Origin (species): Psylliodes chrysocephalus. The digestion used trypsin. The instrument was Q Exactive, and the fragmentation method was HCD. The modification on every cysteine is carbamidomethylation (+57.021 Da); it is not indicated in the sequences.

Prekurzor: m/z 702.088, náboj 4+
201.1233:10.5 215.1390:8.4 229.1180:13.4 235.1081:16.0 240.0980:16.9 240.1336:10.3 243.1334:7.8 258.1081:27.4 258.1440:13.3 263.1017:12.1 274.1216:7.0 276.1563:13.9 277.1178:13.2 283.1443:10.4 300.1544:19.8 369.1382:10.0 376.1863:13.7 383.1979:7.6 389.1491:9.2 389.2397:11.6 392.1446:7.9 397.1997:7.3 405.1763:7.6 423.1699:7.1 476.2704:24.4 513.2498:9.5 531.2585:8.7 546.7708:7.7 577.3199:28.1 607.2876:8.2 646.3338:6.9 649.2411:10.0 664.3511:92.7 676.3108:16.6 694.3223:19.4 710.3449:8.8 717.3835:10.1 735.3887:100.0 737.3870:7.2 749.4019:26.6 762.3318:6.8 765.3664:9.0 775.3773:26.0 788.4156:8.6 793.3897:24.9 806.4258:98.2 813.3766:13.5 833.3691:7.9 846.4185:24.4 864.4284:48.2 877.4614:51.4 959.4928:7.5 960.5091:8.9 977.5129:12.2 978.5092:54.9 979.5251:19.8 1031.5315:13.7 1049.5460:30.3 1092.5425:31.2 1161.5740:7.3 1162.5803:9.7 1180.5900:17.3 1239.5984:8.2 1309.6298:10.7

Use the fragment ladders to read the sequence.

Precursor neutral mass is 2804.323 Da (m/z 702.088, charge state 4+).

y series (read from the C-terminus; start 19.018, water plus a proton):
y2 276.1563: +257.1385 = possibly E + K, or R + T
y3 389.2397: +113.0834 = L/I
y4 476.2704: +87.0307 = S
y5 577.3199: +101.0495 = T
y6 664.3511: +87.0312 = S
y7 735.3887: +71.0376 = A
y8 806.4258: +71.0371 = A
y9 877.4614: +71.0356 = A
y10 978.5092: +101.0478 = T
y11 1049.5460: +71.0368 = A
y12 1180.5900: +131.0440 = M
y13 1309.6298: +129.0398 = E
Mass difference, last y ion to MH+: 1495.70 = a gap (residues unknown)

b series from the N-terminal end, starting value H+ (1.007):
b2 258.1440: +257.1367 = possibly E + K, or R + T
b4 531.2585: +273.1145 = possibly C(+57.02) + L/I, or S + W
b5 694.3223: +163.0638 = Y
b6 793.3897: +99.0674 = V
b7 864.4284: +71.0387 = A
b8 977.5129: +113.0845 = L/I
b9 1092.5425: +115.0296 = D
b10 1239.5984: +147.0559 = F

b 1239.5984 plus y 1309.6298 differs from the neutral mass plus two protons by 257.11 = possibly A + W, or E + Q

These singly charged ions give only part of the sequence: (257.1367 Da)(273.1145 Da)YVALDF(257.11 Da)EMATAAASTSL(257.1385 Da). I and L are not distinguished.

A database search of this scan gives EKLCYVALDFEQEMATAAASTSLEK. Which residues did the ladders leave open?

EK accounts for the 257.1367 gap (calc. 257.138).
LC[+57.0215] accounts for the 273.1145 gap (calc. 273.115).
EQ accounts for the 257.11 gap (calc. 257.101).
EK accounts for the 257.1385 gap (calc. 257.138).
Total: 2804.325 Da calculated, 2804.323 Da from the precursor.

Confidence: 0.99
Peak annotations:
735.3887	y(7)
806.4258	y(8)
664.3511	y(6)
978.5092	y(10)
877.4614	y(9)
864.4284	b(7)
1092.5425	b(9)
1049.5460	y(11)
577.3199	y(5)
258.1081	EQ internal
775.3773	b(6)-H2O
793.3897	b(6)
476.2704	y(4)
846.4185	b(7)-H2O
300.1544	ALD internal
694.3223	b(5)
1180.5900	y(12)
240.0980	EQ-H2O internal
676.3108	b(5)-H2O
235.1081	DF-CO internal
276.1563	y(2)
1031.5315	y(11)-H2O
376.1863	LDF internal
813.3766	b(13)++
229.1180	LD internal
258.1440	b(2)
277.1178	FE internal
977.5129	b(8)
263.1017	DF internal
389.2397	y(3)
1309.6298	y(13)
201.1233	SL internal
240.1336	b(2)-H2O
717.3835	y(7)-H2O
1162.5803	y(12)-H2O
513.2498	b(4)-H2O
389.1491	QEM internal
710.3449	y(14)-H2O++
531.2585	b(4)
788.4156	y(8)-H2O
215.1390	LE-CO internal
1239.5984	b(10)
392.1446	DFE internal
243.1334	LE internal
546.7708	b(9)++
405.1763	FEQ internal
959.4928	b(8)-H2O
397.1997	b(6)++
423.1699	CYV internal
274.1216	LC internal
646.3338	y(6)-H2O